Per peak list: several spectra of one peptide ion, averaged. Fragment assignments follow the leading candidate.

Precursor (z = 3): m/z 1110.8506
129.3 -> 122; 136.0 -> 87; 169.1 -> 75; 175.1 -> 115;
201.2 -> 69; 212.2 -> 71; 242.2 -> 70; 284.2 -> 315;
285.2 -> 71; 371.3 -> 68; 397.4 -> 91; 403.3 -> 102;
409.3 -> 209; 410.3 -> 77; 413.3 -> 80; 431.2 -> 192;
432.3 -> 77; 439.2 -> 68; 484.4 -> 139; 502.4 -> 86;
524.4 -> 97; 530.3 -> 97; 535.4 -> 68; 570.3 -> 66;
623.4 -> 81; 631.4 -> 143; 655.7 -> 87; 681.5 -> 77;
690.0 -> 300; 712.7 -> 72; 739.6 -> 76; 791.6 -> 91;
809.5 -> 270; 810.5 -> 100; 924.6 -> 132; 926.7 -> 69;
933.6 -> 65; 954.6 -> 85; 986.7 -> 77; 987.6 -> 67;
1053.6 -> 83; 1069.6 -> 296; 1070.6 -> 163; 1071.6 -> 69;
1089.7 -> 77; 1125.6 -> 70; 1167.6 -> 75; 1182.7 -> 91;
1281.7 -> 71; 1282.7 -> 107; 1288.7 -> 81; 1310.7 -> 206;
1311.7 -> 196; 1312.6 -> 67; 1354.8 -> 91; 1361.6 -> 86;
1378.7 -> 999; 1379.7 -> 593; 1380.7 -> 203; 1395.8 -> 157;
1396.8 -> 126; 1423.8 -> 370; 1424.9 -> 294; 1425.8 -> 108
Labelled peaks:
immonium Y	136.0
y1	175.1
b3	371.3
y3	409.3
y3 M+1	410.3
b4	484.4
y4	524.4
b8++	535.4
y5	623.4
b5	631.4
y12++	690.0
b11++	712.7
y13++	739.6
b6	791.6
y7	809.5
y7 M+1	810.5
y8	924.6
y17++ or b7	954.6
y9	1053.6
b8	1069.6
b8 M+1	1070.6
y10	1167.6
b9	1182.7
y11	1281.7
a10	1282.7
b10	1310.7
b10 M+1	1311.7
b23++	1354.8
y12-NH3	1361.6
y12	1378.7
y12 M+1	1379.7
b11	1423.8
b11 M+1	1424.9
Suggested sequence: RDVLFC[+57.0215]YDLQLPADFVPNNEDGEVDSFR [0.99]
Modified residues: carbamidomethylation on C6
Elemental formula: C147H216N38O49S

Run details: organism=Zea mays. Peptide fragmentation: HCD. Expect fragment mass errors of up to 0.5 m/z.